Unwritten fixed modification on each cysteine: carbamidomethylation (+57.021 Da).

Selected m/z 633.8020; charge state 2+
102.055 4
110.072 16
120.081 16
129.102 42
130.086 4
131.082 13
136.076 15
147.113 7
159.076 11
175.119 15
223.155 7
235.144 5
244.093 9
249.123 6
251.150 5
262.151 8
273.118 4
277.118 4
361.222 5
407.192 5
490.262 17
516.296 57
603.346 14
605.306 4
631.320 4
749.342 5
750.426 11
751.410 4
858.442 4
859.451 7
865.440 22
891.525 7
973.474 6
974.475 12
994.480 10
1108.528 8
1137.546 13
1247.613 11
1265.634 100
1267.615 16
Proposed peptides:
1) SANEDFIEVSR (99%)
Mods: none; Molecular formula: C53H83N15O21; Error: +0.5 ppm; Explained intensity: 28%; Backbone bonds with an ion: 8 of 10; Precursor neutral mass: 1265.589 Da
Assigned peaks: [(175.119, "y1"), (262.151, "y2"), (361.222, "y3"), (490.262, "y4"), (603.346, "y5"), (865.440, "y7"), (994.480, "y8"), (1108.528, "y9"), (159.076, "b2"), (273.118, "b3"), (131.082, "a2"), (102.055, "immonium E"), (120.081, "immonium F")]

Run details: Species: Nematostella vectensis. The sample was digested using trypsin. The measurements were made on Q Exactive. Fragments with a clear isotope pattern were recalculated as singly charged ions.